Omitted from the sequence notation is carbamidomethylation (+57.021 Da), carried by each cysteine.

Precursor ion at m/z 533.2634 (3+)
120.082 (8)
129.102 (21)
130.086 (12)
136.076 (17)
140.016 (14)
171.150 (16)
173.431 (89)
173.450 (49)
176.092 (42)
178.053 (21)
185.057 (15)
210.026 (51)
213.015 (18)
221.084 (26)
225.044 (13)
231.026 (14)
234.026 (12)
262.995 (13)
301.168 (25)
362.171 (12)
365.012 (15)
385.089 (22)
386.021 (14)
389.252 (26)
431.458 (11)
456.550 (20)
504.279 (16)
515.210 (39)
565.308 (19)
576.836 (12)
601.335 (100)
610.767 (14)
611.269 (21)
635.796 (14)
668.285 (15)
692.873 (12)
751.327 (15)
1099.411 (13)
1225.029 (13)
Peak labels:
m/z 389.252: y_3 +TLR
m/z 504.279: y_4 +D
m/z 601.335: y_5 +P
m/z 301.168: y_5 2+
m/z 668.285: b_6
m/z 751.327: b_7-H2O
m/z 136.076: imm. Y
Call: SKSDSYTLDPDTLR (prob. 90%)
Modified residues: none; Chemical formula: C67H108N18O27; Mass error: +3.3 ppm; Intensity explained: 24%; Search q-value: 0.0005; From protein: E3 ubiquitin-protein ligase MYCBP2 (Mycbp2, Q7TPH6); Residues: 2941-2954; Species: Mus musculus; Measured neutral mass: 1596.768 Da; Order not shown by the fragments: S1-Y6, T7-D9, T12-R14

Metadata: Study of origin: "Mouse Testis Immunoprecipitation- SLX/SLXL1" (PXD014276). The sample was obtained from Mus musculus. Recorded for this sample: material: testis lysate; treatment: SLX/SLXL1 antibody immunoprecipitation. Cleaved with trypsin. The experiment used HCD for fragmentation.